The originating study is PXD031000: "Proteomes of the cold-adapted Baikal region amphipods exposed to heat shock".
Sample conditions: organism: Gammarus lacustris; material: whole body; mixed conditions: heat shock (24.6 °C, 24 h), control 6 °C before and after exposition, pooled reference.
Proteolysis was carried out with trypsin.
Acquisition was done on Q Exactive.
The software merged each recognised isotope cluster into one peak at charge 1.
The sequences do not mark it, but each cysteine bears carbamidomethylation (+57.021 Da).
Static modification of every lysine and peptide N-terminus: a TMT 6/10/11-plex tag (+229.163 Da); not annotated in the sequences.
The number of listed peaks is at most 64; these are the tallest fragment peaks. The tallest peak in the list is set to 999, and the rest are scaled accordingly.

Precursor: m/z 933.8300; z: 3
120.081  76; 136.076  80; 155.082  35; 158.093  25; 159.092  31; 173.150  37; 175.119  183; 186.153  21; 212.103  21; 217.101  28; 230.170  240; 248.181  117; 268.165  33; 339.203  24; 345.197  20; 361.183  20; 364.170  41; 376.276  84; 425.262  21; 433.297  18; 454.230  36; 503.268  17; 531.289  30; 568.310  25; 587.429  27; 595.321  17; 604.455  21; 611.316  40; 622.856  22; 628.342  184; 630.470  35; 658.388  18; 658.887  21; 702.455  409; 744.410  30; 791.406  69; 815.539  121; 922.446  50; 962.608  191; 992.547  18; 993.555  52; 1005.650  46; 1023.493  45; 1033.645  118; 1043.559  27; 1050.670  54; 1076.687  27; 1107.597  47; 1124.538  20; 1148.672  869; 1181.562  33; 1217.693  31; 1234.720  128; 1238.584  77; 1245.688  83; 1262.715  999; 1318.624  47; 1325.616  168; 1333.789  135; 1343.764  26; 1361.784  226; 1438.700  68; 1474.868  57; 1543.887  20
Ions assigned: 175.12 [y1 +R] | 361.18 [y3 +AD] | 531.29 [y5 +GI] | 628.34 [y6 +P] | 791.41 [y7 +Y] | 922.45 [y8 +M] | 1023.49 [y9 +T] | 1124.54 [y10 +T] | 1181.56 [y11 +G] | 1238.58 [y12 +G] | 1325.62 [y13 +S] | 1438.70 [y14 +L] | 587.43 [b1 +K] | 702.46 [b2 +D] | 815.54 [b3 +L] | 962.61 [b4 +F] | 1033.65 [b5 +A] | 1148.67 [b6 +N(deam)] | 1262.72 [b7 +N] | 1361.78 [b8 +V] | 1474.87 [b9 +L] | 158.09 [y1-NH3] | 611.32 [y6-NH3] | 1245.69 [b7-NH3] | 622.86 [b7-H2O^2+] | 1343.76 [b8-H2O] | 1543.89 [b10-H2O] | 1005.65 [a5] | 1234.72 [a7] | 1333.79 [a8] | 155.08 [internal-PG] | 268.17 [internal-PGI] | 339.20 [internal-PGIA] | 454.23 [internal-PGIAD] | 120.08 [imm(F)] | 136.08 [imm(Y)] | 230.17 [cleaved tag]
Leading candidate: KDLFAN(deam)NVLSGGTTMYPGIADR
Confidence in the match: likely
Not ruled out: KDLFANN(deam)VLSGGTTMYPGIADR [unlikely]
Localization is not certain.